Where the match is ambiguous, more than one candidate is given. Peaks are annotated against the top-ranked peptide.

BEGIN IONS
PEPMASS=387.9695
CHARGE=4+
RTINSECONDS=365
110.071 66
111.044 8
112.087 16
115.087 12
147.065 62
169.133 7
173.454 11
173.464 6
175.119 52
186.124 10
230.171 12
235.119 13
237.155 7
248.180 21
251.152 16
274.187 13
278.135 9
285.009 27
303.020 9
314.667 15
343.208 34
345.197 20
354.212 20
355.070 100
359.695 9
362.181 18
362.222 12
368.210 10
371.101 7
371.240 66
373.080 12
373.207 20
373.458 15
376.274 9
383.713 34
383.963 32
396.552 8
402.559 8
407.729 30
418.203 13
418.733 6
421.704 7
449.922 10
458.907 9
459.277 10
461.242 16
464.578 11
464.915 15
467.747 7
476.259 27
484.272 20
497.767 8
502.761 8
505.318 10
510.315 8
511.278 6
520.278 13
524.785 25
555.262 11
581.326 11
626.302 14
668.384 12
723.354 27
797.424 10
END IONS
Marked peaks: 110.07 [imm. H], 112.09 [imm. R-17], 175.12 [y1], 186.12 [y3^2], 230.17 [cleaved tag], 235.12 [int. PH], 251.15 [b2^2], 274.19 [y2], 343.21 [y6^2], 345.20 [b1], 354.21 [y3-17], 359.70 [b4-17^2], 368.21 [b4^2], 371.24 [y3], 383.71 [p-17^4], 383.96 [p-17^4 13C], 407.73 [y7^2], 461.24 [b6^2], 467.75 [y8-17^2], 476.26 [y8^2], 484.27 [b2-17], 502.76 [b7-18^2], 510.32 [y4-17], 524.79 [y9^2], 581.33 [b3-17], 668.38 [y6-17], 797.42 [y7-17]
ID: [TMT6plex]-DRPHEGTRPVR
Estimated probability: 99%
Formula: C62[13C]4H110N23[15N]O19
Theoretical neutral mass: 1547.8484 Da
Mass error: +0.3 ppm
Explained intensity: 51%
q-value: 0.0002
From protein: Coronin-1A (CORO1A, P31146)
Location: 215-225
Protein's organism: Homo sapiens
Observed mass: 1547.849 Da
Stretches of unproven order: T7-R8

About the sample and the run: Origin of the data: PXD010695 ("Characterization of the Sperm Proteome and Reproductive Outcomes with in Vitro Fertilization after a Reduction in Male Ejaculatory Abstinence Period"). The sample derives from Homo sapiens. Conditions of this sample: material: sperm from semen; clinical group: normal. Enzyme: trypsin. The instrument in this experiment was Orbitrap Fusion; ions were fragmented by HCD.